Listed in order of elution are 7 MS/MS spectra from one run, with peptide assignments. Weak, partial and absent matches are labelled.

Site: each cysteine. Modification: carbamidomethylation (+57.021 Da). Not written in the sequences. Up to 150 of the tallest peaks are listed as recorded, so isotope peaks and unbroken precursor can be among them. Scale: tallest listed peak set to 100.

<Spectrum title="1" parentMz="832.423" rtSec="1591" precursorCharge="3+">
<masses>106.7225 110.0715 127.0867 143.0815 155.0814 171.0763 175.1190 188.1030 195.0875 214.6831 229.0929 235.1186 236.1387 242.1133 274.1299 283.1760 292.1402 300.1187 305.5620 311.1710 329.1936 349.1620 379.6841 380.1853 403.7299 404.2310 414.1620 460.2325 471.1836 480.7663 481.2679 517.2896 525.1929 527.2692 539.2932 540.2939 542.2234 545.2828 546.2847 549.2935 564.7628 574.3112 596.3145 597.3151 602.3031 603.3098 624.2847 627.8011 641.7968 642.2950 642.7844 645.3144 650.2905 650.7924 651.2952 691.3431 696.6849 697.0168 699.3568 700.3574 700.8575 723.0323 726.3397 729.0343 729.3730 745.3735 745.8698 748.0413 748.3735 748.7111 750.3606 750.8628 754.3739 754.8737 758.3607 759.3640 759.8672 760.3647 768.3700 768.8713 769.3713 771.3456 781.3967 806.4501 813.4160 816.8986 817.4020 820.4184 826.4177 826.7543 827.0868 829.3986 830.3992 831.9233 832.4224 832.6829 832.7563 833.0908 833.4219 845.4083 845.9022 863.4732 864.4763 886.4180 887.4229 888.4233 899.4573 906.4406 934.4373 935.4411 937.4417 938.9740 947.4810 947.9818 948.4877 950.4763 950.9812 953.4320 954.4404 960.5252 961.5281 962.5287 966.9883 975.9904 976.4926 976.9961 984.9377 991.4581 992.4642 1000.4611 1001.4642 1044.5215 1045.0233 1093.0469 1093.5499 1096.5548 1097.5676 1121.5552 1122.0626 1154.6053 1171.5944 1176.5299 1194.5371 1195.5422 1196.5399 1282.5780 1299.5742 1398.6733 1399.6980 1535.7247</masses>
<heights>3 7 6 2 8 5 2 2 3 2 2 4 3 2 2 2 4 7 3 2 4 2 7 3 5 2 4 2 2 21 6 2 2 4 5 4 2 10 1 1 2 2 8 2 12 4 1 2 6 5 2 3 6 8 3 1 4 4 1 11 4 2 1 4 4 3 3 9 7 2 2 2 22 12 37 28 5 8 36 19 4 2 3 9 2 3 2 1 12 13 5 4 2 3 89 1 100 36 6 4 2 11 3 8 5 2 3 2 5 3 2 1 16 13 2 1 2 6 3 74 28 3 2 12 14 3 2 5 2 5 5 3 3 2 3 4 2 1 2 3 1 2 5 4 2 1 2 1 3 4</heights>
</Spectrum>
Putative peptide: GPVGPHGPPGKDGTSGHPGPIGPP(+15.99)GPR
Estimated confidence: 70%
Identified fragments:
175.1190 → y1+
329.1936 → y3+
539.2932 → y5+
596.3145 → y6+
806.4501 → y8+
403.7299 → y8++
863.4732 → y9+
960.5252 → y10+
480.7663 → y10++
549.2935 → y11++
1154.6053 → y12+
1399.6980 → y15+
700.3574 → y15++
947.4810 → y20++
975.9904 → y21++
1044.5215 → y22++
1093.0469 → y23++
1121.5552 → y24++
748.0413 → y24+++
813.4160 → y26+++
155.0814 → b2+
311.1710 → b4+
545.2828 → b6+
602.3031 → b7+
699.3568 → b8+
1096.5548 → b12+
1398.6733 → b16+
1535.7247 → b17+
768.3700 → b17++
816.8986 → b18++
845.4083 → b19++
950.4763 → b21++
938.9740 → y20-NH3++
966.9883 → y21-H2O++
236.1387 → b3-H2O+
527.2692 → b6-H2O+
127.0867 → a2+
283.1760 → a4+
517.2896 → a6+
574.3112 → a7+
826.4177 → p-H2O+++
832.4224 → p+++
143.0815 → P(+15.99)G-CO internal
171.0763 → P(+15.99)G internal
195.0875 → HG internal
235.1186 → PH internal
292.1402 → GPH internal
349.1620 → GPHG internal
110.0715 → imm H
404.2310 → y8++ M+1
481.2679 → y10++ M+1
546.2847 → b6+ M+1
597.3151 → y6+ M+1
603.3098 → b7+ M+1
700.8575 → y15++ M+1
748.3735 → y24+++ M+1
748.7111 → y24+++ M+2
768.8713 → b17++ M+1
769.3713 → b17++ M+2
817.4020 → b18++ M+1
826.7543 → p-H2O+++ M+1
827.0868 → p-H2O+++ M+2
832.7563 → p+++ M+1
833.0908 → p+++ M+2
833.4219 → p+++ M+3
864.4763 → y9+ M+1
947.9818 → y20++ M+1
948.4877 → y20++ M+2
950.9812 → b21++ M+1
961.5281 → y10+ M+1
962.5287 → y10+ M+2
976.4926 → y21++ M+1
976.9961 → y21++ M+2
1045.0233 → y22++ M+1
1093.5499 → y23++ M+1
1097.5676 → b12+ M+1
1122.0626 → y24++ M+1

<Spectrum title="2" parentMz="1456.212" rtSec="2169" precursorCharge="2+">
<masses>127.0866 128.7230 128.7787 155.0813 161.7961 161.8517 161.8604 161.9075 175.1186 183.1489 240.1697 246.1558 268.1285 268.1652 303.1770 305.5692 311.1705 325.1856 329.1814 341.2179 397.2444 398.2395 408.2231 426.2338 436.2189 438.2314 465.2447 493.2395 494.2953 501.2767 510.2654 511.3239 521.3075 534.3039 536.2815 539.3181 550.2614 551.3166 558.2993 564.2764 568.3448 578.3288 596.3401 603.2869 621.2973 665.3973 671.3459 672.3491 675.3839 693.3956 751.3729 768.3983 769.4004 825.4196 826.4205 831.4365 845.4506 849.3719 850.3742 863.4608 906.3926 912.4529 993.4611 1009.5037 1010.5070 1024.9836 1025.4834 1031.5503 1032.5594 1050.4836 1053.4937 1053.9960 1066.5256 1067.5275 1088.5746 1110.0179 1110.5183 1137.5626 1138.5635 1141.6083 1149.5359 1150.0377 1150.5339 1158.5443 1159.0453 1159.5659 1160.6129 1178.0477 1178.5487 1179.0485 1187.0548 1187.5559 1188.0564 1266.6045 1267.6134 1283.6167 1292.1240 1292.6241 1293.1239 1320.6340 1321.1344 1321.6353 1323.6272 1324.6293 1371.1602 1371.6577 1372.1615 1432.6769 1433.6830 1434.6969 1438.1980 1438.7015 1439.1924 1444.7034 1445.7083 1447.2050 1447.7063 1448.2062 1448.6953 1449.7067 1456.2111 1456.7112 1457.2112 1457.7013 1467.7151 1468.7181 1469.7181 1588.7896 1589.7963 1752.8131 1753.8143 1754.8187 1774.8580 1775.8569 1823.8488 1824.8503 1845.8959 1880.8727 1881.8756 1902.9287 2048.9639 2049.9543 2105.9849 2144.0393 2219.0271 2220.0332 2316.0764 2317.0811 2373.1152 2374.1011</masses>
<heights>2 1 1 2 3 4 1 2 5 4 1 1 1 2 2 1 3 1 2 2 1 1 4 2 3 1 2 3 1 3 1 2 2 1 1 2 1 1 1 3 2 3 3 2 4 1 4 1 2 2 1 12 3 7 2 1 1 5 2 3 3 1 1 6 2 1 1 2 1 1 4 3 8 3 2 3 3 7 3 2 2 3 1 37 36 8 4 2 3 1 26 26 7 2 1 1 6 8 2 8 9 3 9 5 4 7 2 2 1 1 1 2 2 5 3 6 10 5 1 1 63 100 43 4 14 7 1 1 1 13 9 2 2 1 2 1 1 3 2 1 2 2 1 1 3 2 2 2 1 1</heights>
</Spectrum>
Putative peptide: unknown

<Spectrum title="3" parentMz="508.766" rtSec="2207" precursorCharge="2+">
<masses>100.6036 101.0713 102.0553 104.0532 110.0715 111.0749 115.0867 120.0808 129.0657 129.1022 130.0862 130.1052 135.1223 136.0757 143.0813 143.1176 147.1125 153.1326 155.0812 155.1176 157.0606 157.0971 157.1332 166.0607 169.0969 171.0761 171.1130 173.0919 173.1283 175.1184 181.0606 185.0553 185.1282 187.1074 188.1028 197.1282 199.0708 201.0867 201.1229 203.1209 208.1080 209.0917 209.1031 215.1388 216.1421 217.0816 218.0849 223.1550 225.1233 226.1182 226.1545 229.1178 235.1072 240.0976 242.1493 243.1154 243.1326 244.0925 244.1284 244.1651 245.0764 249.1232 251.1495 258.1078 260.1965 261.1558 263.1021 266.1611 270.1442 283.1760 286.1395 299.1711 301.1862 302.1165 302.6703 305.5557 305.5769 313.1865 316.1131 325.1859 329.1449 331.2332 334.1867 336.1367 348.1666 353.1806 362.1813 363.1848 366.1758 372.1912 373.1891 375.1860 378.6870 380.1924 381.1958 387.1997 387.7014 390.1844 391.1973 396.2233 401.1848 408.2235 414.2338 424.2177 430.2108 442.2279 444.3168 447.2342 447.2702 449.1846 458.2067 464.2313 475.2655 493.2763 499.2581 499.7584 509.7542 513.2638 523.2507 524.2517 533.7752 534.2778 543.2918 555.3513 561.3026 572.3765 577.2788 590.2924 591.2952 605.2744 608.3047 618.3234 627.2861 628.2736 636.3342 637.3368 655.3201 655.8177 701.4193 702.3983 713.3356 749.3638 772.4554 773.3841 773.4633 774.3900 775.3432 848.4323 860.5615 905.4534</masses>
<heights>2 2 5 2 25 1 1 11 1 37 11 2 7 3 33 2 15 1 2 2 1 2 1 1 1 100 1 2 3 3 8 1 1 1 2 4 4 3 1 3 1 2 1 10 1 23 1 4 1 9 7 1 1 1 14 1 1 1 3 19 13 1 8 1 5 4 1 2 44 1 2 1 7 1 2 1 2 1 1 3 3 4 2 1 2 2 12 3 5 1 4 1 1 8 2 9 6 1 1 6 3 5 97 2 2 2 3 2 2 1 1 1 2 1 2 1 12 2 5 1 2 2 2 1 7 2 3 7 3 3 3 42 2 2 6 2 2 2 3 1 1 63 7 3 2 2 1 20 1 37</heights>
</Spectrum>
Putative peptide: DEAEQLALK
Estimated confidence: 45%
Other candidates: DEAEQIALK (45%)
I/L variants: identical fragment masses.
Identified fragments under the best match:
147.1125 → y1+
260.1965 → y2+
331.2332 → y3+
444.3168 → y4+
572.3765 → y5+
701.4193 → y6+
772.4554 → y7+
245.0764 → b2+
316.1131 → b3+
129.1022 → y1-H2O+
130.0862 → y1-NH3+
555.3513 → y5-NH3+
217.0816 → a2+
101.0713 → imm Q
102.0553 → imm E
130.1052 → y1-H2O+ M+1
218.0849 → a2+ M+1
773.4633 → y7+ M+1

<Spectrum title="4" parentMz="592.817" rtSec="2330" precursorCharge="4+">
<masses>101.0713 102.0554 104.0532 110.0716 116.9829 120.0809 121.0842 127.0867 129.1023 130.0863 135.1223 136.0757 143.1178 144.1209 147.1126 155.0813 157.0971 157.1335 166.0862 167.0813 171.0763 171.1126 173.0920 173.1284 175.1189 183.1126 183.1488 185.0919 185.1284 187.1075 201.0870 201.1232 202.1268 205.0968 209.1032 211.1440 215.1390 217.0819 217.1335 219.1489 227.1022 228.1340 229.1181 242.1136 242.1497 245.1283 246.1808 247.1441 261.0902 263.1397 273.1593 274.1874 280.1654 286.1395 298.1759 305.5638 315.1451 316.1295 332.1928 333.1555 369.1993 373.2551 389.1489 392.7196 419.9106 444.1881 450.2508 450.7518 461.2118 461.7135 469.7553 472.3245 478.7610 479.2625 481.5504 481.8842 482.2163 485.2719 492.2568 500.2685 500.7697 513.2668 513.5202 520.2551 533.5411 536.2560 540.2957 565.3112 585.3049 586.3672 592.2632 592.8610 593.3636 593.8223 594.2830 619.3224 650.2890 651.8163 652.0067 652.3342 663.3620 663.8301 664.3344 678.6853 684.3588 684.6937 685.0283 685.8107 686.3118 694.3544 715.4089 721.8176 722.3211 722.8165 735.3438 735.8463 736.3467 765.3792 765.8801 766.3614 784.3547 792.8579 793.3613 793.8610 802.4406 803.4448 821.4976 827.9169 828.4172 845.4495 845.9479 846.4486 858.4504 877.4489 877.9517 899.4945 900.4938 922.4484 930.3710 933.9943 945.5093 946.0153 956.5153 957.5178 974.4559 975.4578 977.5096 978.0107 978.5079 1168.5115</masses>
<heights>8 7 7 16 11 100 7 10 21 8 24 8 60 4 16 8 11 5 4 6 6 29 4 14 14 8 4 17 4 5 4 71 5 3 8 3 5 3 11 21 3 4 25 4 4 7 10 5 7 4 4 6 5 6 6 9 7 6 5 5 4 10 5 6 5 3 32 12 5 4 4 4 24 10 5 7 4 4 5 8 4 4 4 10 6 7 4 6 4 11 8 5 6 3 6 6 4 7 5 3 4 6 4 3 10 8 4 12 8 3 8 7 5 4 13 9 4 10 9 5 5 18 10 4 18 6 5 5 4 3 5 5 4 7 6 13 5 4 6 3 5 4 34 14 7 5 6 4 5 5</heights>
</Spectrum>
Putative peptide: AVFPSIVGR(+0.98)PRHQGVM(+15.99)VGMGQK
Estimated confidence: 45%
Other candidates: AVFPSIVGRPR(+0.98)HQGVM(+15.99)VGMGQK (35%); AVFPSIVGRPRHQ(+0.98)GVM(+15.99)VGMGQK (5%)
Positional isomers that this scan does not fully resolve.
Identified fragments under the best match:
147.1126 → y1+
332.1928 → y3+
520.2551 → y5+
619.3224 → y6+
766.3614 → y7+
922.4484 → y9+
827.9169 → y15++
877.4489 → y16++
585.3049 → y16+++
933.9943 → y17++
977.5096 → y18++
652.0067 → y18+++
684.3588 → y19+++
513.5202 → y19++++
171.1126 → b2+
129.1023 → y1-H2O+
130.0863 → y1-NH3+
858.4504 → y9-CH4SO+
663.8301 → y12-NH3++
845.4495 → y16-CH4SO++
945.5093 → y18-CH4SO++
143.1178 → a2+
280.1654 → PSI-H2O internal
298.1759 → PSI internal
101.0713 → imm Q
104.0532 → imm M
110.0716 → imm H
120.0809 → imm F
121.0842 → imm F M+1
144.1209 → a2+ M+1
664.3344 → y12-NH3++ M+1
684.6937 → y19+++ M+1
685.0283 → y19+++ M+2
828.4172 → y15++ M+1
845.9479 → y16-CH4SO++ M+1
846.4486 → y16-CH4SO++ M+2
877.9517 → y16++ M+1
946.0153 → y18-CH4SO++ M+1
978.0107 → y18++ M+1
978.5079 → y18++ M+2

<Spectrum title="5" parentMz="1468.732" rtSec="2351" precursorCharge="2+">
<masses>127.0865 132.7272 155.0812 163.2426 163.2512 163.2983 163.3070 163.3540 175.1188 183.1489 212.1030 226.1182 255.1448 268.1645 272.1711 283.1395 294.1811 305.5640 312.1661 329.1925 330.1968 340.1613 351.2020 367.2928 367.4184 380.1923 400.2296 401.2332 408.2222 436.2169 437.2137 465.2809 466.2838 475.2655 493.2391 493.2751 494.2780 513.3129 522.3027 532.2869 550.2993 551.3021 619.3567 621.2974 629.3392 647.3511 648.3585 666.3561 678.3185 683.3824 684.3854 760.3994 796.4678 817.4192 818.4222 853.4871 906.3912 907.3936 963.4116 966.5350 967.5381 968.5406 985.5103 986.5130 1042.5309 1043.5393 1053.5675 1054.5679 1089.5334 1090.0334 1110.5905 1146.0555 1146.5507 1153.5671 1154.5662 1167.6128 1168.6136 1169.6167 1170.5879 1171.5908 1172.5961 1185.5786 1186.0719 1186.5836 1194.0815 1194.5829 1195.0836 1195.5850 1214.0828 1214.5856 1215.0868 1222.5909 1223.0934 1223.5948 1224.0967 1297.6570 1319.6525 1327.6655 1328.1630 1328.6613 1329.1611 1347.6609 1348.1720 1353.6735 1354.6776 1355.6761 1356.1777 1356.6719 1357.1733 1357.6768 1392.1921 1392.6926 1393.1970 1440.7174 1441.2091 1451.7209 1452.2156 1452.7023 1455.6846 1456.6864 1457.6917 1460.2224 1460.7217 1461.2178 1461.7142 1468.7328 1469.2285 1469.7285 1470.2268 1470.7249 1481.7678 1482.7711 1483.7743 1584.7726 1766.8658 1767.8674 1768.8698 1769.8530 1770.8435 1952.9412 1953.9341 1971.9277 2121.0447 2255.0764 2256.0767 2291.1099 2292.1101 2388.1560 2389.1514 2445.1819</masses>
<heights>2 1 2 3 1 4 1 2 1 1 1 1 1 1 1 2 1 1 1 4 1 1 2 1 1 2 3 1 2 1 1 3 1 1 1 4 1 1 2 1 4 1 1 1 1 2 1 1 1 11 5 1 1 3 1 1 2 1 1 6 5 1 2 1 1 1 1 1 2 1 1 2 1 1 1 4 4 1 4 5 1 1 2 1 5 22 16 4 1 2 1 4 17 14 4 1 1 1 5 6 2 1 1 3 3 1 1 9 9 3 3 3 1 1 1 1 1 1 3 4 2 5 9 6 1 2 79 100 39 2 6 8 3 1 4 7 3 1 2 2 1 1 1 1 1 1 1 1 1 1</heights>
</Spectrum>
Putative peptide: GPAGPIGPP(+15.99)GPAGQP(+15.99)GDKGEGGSP(+15.99)GLP(+15.99)GIAGPR
Estimated confidence: 75%
Identified fragments:
175.1188 → y1+
272.1711 → y2+
329.1925 → y3+
400.2296 → y4+
513.3129 → y5+
683.3824 → y7+
796.4678 → y8+
853.4871 → y9+
966.5350 → y10+
1053.5675 → y11+
1110.5905 → y12+
1167.6128 → y13+
1353.6735 → y15+
1481.7678 → y16+
1766.8658 → y19+
1194.0815 → y26++
1222.5909 → y27++
1327.6655 → y29++
155.0812 → b2+
226.1182 → b3+
283.1395 → b4+
380.1923 → b5+
493.2751 → b6+
550.2993 → b7+
647.3511 → b8+
760.3994 → b9+
817.4192 → b10+
985.5103 → b12+
1042.5309 → b13+
1170.5879 → b14+
1455.6846 → b17+
255.1448 → y2-NH3+
312.1661 → y3-NH3+
666.3561 → y7-NH3+
1185.5786 → y26-NH3++
1214.0828 → y27-NH3++
1347.6609 → y30-NH3++
475.2655 → b6-H2O+
532.2869 → b7-H2O+
629.3392 → b8-H2O+
1153.5671 → b14-NH3+
127.0865 → a2+
465.2809 → a6+
522.3027 → a7+
619.3567 → a8+
1460.2224 → p-NH3++
1468.7328 → p++
268.1645 → GPI internal
436.2169 → PP(+15.99)GPA internal
493.2391 → PP(+15.99)GPAG internal
330.1968 → y3+ M+1
401.2332 → y4+ M+1
466.2838 → a6+ M+1
494.2780 → b6+ M+1
551.3021 → b7+ M+1
648.3585 → b8+ M+1
684.3854 → y7+ M+1
818.4222 → b10+ M+1
967.5381 → y10+ M+1
968.5406 → y10+ M+2
986.5130 → b12+ M+1
1043.5393 → b13+ M+1
1054.5679 → y11+ M+1
1154.5662 → b14-NH3+ M+1
1168.6136 → y13+ M+1
1169.6167 → y13+ M+2
1171.5908 → b14+ M+1
1172.5961 → b14+ M+2
1186.0719 → y26-NH3++ M+1
1186.5836 → y26-NH3++ M+2
1214.5856 → y27-NH3++ M+1
1215.0868 → y27-NH3++ M+2
1348.1720 → y30-NH3++ M+1
1354.6776 → y15+ M+1
1355.6761 → y15+ M+2
1456.6864 → b17+ M+1
1457.6917 → b17+ M+2
1460.7217 → p-NH3++ M+1
1461.2178 → p-NH3++ M+2
1461.7142 → p-NH3++ M+3
1482.7711 → y16+ M+1
1483.7743 → y16+ M+2
1767.8674 → y19+ M+1
1768.8698 → y19+ M+2

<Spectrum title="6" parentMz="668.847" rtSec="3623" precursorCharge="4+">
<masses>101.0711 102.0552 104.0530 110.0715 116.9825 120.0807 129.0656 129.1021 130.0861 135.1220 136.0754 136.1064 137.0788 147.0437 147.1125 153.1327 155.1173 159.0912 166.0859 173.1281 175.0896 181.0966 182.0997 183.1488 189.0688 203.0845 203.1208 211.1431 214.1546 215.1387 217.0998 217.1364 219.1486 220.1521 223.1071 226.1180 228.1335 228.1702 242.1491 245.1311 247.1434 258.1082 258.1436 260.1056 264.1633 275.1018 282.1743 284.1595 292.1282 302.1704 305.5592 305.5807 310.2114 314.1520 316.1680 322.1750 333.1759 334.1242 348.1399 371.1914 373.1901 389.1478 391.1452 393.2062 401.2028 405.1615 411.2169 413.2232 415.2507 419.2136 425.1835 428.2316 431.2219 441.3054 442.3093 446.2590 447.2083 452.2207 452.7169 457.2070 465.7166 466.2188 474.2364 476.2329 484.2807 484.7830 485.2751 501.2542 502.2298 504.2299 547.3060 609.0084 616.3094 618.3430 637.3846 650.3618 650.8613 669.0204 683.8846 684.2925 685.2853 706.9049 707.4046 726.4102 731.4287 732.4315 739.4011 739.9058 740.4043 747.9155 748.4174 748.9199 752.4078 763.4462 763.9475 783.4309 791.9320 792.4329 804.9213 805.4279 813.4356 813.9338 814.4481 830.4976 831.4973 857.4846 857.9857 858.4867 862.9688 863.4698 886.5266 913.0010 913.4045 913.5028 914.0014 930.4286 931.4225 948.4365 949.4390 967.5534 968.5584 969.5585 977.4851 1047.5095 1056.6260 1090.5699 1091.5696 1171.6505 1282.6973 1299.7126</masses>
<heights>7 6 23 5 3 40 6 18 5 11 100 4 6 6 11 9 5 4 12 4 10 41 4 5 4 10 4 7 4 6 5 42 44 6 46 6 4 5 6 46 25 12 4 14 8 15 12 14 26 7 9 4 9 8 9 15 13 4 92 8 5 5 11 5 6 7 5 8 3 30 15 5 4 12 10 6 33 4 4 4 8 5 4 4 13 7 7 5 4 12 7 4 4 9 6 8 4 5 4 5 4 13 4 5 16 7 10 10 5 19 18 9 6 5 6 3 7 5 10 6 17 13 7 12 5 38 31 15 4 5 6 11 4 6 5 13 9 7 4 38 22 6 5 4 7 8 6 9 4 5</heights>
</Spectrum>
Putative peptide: VFDKEGNGTVMGAELR(+0.98)HVLATLGEK
Estimated confidence: 90%
Identified fragments:
147.1125 → y1+
333.1759 → y3+
446.2590 → y4+
547.3060 → y5+
618.3430 → y6+
731.4287 → y7+
830.4976 → y8+
967.5534 → y9+
484.2807 → y9++
683.8846 → y12++
747.9155 → y14++
813.4356 → y15++
862.9688 → y16++
247.1434 → b2+
948.4365 → b9+
1047.5095 → b10+
129.1021 → y1-H2O+
130.0861 → y1-NH3+
258.1436 → y2-H2O+
739.4011 → y14-NH3++
804.9213 → y15-NH3++
930.4286 → b9-H2O+
465.7166 → b9-H2O++
219.1486 → a2+
258.1082 → GAE internal
260.1056 → MGA internal
371.1914 → GAEL internal
389.1478 → MGAE internal
401.2028 → TLGE internal
102.0552 → imm E
104.0530 → imm M
110.0715 → imm H
120.0807 → imm F
220.1521 → a2+ M+1
466.2188 → b9-H2O++ M+1
484.7830 → y9++ M+1
732.4315 → y7+ M+1
739.9058 → y14-NH3++ M+1
740.4043 → y14-NH3++ M+2
748.4174 → y14++ M+1
748.9199 → y14++ M+2
805.4279 → y15-NH3++ M+1
813.9338 → y15++ M+1
831.4973 → y8+ M+1
863.4698 → y16++ M+1
949.4390 → b9+ M+1
968.5584 → y9+ M+1
969.5585 → y9+ M+2

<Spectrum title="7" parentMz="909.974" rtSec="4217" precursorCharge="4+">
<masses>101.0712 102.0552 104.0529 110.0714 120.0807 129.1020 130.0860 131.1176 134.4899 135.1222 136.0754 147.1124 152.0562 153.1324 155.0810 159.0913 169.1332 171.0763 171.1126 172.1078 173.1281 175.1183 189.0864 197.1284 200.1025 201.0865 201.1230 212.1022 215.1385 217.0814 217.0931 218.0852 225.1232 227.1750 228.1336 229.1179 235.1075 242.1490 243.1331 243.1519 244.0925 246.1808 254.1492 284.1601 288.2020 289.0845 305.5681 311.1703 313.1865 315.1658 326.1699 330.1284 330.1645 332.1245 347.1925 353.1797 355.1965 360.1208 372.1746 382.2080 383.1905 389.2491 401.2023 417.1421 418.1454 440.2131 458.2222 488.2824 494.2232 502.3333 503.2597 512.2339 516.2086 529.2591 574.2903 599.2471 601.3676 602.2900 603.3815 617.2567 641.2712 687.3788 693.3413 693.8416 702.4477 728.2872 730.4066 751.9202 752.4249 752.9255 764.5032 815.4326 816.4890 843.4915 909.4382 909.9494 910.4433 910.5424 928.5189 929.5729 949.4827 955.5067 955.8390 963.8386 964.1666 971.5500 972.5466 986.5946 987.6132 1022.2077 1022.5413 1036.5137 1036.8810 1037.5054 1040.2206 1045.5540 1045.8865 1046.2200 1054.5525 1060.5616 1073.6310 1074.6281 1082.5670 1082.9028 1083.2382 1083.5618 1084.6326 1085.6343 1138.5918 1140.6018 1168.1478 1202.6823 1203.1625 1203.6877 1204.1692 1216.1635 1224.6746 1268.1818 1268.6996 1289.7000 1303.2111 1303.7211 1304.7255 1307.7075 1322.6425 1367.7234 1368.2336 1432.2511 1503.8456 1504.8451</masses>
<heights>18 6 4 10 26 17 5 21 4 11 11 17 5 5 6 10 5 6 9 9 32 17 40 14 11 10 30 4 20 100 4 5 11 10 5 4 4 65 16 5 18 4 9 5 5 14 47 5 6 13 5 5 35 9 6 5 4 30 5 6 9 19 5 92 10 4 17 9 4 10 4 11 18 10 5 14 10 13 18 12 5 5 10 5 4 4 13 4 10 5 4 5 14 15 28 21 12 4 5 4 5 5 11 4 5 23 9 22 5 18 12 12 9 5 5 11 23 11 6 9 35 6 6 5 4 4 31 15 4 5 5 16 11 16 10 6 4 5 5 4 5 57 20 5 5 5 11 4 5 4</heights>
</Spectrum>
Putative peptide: SELQASLEEAEASLEHEEGKILRIQLELNQVK at M+3
Estimated confidence: 70%
Other candidates: SELQASLEEAEASLEHEEGKILRIQ(+0.98)LELNQVK at M+2 (15%)
Deamidation and a 13C precursor both add about 1 Da.
Identified fragments under the best match:
147.1124 → y1+
246.1808 → y2+
488.2824 → y4+
601.3676 → y5+
730.4066 → y6+
843.4915 → y7+
971.5500 → y8+
1084.6326 → y9+
217.0814 → b2+
330.1645 → b3+
458.2222 → b4+
529.2591 → b5+
129.1020 → y1-H2O+
130.0860 → y1-NH3+
440.2131 → b4-H2O+
512.2339 → b5-NH3+
189.0864 → a2+
313.1865 → LQA internal
315.1658 → EGK internal
330.1284 → EEA internal
372.1746 → LEE internal
401.2023 → ASLE internal
101.0712 → imm Q
102.0552 → imm E
110.0714 → imm H
218.0852 → b2+ M+1
972.5466 → y8+ M+1
1085.6343 → y9+ M+1

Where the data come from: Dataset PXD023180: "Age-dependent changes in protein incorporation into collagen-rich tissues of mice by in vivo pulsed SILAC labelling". The sample originates from Mus musculus. Sample conditions: treatment: pulsed SILAC heavy lysine diet. Cleaved with trypsin. Spectra were acquired by HCD fragmentation.